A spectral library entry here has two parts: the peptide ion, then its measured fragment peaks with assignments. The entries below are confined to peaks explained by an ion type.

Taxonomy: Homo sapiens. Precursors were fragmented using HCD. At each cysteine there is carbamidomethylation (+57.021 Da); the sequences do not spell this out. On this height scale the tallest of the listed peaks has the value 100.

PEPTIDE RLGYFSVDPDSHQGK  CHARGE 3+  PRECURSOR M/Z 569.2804
101.071; 17.2 <immonium Q>
110.072; 22.9 <immonium H>
120.081; 100.0 <immonium F>
129.103; 48.6 <y1-H2O>
130.086; 28.5 <y1-NH3>
136.076; 39.2 <immonium Y>
147.113; 45.4 <y1>
185.093; 10.0 <internal DP-CO>
187.108; 21.7 <y2-NH3>
204.134; 19.8 <y2>
207.113; 20.1 <internal FS-CO>
213.086; 12.5 <internal DP>
215.103; 14.4 <internal VD>
235.108; 10.4 <internal FS>
315.165; 15.1 <y3-NH3>
332.194; 12.4 <y3>
353.688; 12.3 <b6-H2O 2+>
375.680; 13.3 <y7-H2O 2+>
384.686; 72.9 <y7 2+>
442.199; 13.2 <y8 2+>
462.284; 11.2 <a4>
469.251; 15.2 <y4>
490.277; 51.6 <b4>
556.285; 35.3 <y5>
565.237; 13.2 <internal PDSHQ>
637.345; 49.1 <b5>
671.314; 23.3 <y6>
706.368; 42.1 <b6-H2O>
724.378; 68.8 <b6>
750.360; 10.0 <y7-H2O>
768.363; 94.3 <y7>
795.451; 26.6 <a7>
823.442; 12.1 <b7>
883.387; 23.2 <y8>
938.474; 56.8 <b8>
Match confidence: confident, 99%

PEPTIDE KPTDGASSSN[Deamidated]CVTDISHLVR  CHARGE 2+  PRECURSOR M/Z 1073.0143
110.071; 15.0 <immonium H>
175.119; 38.5 <y1>
226.154; 23.3 <b2>
274.188; 5.6 <y2>
314.133; 6.7 <internal PTD>
442.232; 35.8 <b4>
570.285; 7.0 <b6>
611.359; 19.8 <y5>
724.446; 48.3 <y6>
923.492; 5.5 <y8-NH3>
927.430; 18.1 <b18-H2O 2+>
940.510; 14.5 <y8>
946.407; 50.7 <b10>
951.922; 5.8 <y18-NH3 2+>
1000.460; 5.9 <y19-NH3 2+>
1008.955; 20.4 <y19 2+>
1064.008; 64.8 <p-H2O 2+>
1199.629; 100.0 <y10>
1314.641; 17.1 <y11>
1401.659; 6.9 <y12>
1421.560; 13.0 <b14>
1575.713; 13.6 <y14>
1703.769; 16.4 <y16>
Match confidence: confident, 99%

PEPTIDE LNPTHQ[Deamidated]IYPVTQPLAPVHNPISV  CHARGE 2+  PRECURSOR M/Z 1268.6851
228.134; 11.5 <b2>
252.109; 9.6 <internal HN>
415.255; 15.9 <y4>
448.231; 16.4 <internal PVHN>
465.210; 14.9 <internal PTHQ[Deamidated]>
529.299; 9.3 <y5>
535.299; 11.3 <a5>
545.284; 12.2 <b5-H2O>
563.294; 22.0 <b5>
578.294; 19.2 <internal PTHQ[Deamidated]I>
664.342; 6.4 <a6>
666.357; 21.0 <y6>
692.337; 57.0 <b6>
741.358; 24.5 <internal PTHQ[Deamidated]IY>
777.426; 10.4 <a7>
805.421; 77.0 <b7>
862.478; 59.3 <y8>
933.516; 17.9 <y9>
940.494; 13.6 <a8>
950.473; 6.7 <b8-H2O>
968.485; 100.0 <b8>
1004.540; 9.2 <b18 2+>
1056.069; 11.5 <y19 2+>
1061.560; 41.4 <b19 2+>
1143.653; 48.4 <y11>
1155.119; 37.7 <y21 2+>
1164.607; 15.3 <b10>
1166.618; 21.4 <b21 2+>
1254.687; 10.3 <y12-NH3>
1260.180; 20.1 <p-NH3 2+>
1265.655; 6.4 <b11>
1372.760; 14.6 <y13>
1375.709; 13.1 <b12-H2O>
1393.716; 30.0 <b12>
1568.881; 86.5 <y15>
1603.850; 11.4 <b14>
1674.890; 36.6 <b15>
1731.945; 47.9 <y16>
1845.025; 18.3 <y17>
1846.026; 23.2 <y17 isotope>
1871.009; 9.7 <b17>
1974.083; 17.0 <y18>
2111.141; 7.0 <y19>
Match confidence: confident, 99%